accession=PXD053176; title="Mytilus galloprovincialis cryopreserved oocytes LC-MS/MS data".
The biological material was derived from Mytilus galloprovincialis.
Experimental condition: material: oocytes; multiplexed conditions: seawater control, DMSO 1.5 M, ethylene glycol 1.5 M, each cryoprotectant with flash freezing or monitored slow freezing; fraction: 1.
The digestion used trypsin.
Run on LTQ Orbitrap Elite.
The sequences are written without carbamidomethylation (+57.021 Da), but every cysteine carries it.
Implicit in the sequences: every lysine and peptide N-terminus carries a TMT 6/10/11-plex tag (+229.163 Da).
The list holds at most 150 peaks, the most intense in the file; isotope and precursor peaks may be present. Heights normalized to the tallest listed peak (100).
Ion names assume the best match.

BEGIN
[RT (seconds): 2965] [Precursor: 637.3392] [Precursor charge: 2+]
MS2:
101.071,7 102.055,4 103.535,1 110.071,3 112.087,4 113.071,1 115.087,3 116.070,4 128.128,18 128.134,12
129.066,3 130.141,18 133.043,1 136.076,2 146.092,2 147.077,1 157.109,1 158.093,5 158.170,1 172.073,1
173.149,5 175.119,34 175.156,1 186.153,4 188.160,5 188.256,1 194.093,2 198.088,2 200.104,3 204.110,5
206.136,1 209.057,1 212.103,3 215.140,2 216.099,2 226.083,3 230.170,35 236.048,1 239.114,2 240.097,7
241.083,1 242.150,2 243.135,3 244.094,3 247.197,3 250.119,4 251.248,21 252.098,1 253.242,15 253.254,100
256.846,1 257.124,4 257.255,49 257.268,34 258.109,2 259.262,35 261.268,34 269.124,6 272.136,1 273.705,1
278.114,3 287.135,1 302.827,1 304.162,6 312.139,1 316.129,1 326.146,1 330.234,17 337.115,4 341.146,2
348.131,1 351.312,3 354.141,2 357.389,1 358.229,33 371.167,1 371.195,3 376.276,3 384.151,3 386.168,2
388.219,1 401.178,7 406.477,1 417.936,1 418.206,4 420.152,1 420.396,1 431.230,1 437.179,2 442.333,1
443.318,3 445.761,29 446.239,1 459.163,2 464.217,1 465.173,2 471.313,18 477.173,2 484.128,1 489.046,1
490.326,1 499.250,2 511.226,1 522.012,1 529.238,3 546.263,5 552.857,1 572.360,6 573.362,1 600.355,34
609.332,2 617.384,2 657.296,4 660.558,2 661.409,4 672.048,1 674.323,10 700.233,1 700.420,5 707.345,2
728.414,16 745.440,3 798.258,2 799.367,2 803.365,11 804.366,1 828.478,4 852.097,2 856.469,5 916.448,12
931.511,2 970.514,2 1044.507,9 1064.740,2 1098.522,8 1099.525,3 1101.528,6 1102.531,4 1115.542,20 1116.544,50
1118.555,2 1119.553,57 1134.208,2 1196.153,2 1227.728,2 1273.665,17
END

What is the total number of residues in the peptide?
Peptide length = 8 residues.

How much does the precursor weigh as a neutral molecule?
The value is 1272.664 Da, the product of (m/z − 1.00728) and 2.

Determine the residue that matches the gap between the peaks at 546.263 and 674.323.
With a residue mass of 128.059, glutamine (Q) matches the gap of 128.060.

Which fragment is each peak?
immonium Q 101.07, immonium E 102.06, immonium R-NH3 112.09, reporter ion 128.13, reporter ion 128.13, reporter ion 130.14, y1-H2O 157.11, y1-NH3 158.09, y1 175.12, tag ion 230.17, y2-NH3 287.14, y2 304.16, a1 330.23, b1 358.23, internal QQN 371.17, internal LEQ 371.20, internal EQQ 386.17, y3-NH3 401.18, y3 418.21, a2 443.32, b2 471.31, internal LEQQ 499.25, y4-NH3 529.24, y4 546.26, a3 572.36, a3 isotope 573.36, b3 600.36, y5-NH3 657.30, y5 674.32, a4 700.42, b4 728.41, y6 803.37, y6 isotope 804.37, a5 828.48, b5 856.47, y7 916.45, b6 970.51, parent 1273.67

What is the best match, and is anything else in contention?
QLEQQNER
Conf.: near certain, 99%

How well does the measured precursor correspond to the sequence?
The calculated value is m/z 637.3385, and the resulting error is +1.0 ppm.

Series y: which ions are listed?
y1, y2, y3, y4, y5, y6 and y7.

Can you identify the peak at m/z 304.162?
The peak at m/z 304.162 is y2: the last 2 residues (ER), charge 1+.